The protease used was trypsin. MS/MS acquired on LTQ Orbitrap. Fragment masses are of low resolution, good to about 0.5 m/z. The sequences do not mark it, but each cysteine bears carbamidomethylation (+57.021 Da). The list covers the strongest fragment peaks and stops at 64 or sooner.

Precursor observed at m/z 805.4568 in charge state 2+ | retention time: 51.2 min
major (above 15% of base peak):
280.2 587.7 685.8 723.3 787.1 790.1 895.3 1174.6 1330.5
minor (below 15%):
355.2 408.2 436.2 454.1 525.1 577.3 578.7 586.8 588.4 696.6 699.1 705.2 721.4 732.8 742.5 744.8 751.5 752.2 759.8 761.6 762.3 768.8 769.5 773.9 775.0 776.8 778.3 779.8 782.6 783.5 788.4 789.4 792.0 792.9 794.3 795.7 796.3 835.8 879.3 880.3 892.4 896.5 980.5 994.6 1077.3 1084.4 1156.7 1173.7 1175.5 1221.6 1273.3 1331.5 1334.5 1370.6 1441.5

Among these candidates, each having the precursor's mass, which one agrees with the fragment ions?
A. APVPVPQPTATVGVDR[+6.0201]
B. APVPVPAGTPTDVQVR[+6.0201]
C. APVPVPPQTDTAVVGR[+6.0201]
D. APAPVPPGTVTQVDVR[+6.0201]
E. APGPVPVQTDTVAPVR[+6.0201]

Option D. Number of matched b and y ions: 5 for A, 9 for B, 8 for C, 15 for D and 5 for E.

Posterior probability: 0.99
Peak identities: y2 280.2 | a5 408.2 | b5 436.2 | y11^2 587.7 | y13^2 685.8 | y14^2 721.4 | y6 723.3 | b9 788.4 | precursor-H2O^2 796.3 | y9 980.5 | y11-H2O 1156.7 | y11 1174.6 | y11 13C 1175.5 | b14 1330.5 | b14 13C 1331.5 | y13 1370.6